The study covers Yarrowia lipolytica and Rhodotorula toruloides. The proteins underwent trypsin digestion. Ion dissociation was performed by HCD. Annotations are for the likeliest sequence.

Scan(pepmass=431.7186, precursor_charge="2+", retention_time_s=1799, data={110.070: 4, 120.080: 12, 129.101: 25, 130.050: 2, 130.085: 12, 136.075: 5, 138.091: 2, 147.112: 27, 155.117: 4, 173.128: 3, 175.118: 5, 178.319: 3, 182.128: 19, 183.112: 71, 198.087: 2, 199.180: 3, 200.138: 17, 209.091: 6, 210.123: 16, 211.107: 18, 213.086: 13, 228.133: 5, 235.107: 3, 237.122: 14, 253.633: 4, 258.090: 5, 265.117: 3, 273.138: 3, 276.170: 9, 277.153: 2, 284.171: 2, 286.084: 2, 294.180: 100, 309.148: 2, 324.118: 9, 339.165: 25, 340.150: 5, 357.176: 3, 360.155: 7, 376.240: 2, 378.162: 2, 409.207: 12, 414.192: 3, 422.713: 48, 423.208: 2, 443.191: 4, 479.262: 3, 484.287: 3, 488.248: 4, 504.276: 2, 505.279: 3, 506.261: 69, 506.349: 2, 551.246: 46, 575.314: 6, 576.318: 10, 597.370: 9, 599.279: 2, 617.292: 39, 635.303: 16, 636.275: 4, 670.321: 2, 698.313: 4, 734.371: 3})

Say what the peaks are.
147.112 (y1 +K), 294.180 (y2 +F), 409.207 (y3 +D), 506.261 (y4 +P), 253.633 (y4^2), 635.303 (y5 +E), 734.371 (y6 +V), 228.133 (b2 +QV), 357.176 (b3 +E), 129.101 (y1-H2O), 130.085 (y1-NH3), 276.170 (y2-H2O), 277.153 (y2-NH3), 488.248 (y4-H2O), 617.292 (y5-H2O), 309.148 (y5-H2O^2), 210.123 (b2-H2O), 211.107 (b2-NH3), 339.165 (b3-H2O), 340.150 (b3-NH3), 551.246 (b5-H2O), 698.313 (b6-H2O), 200.138 (a2), 422.713 (precursor-H2O^2), 423.208 (precursor-NH3^2), 213.086 (int. PD), 360.155 (int. PDF), 120.080 (imm(F))

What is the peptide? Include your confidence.
QVEPDFK
Posterior probability: 99%

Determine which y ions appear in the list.
y1, y2, y3, y4, y5 and y6.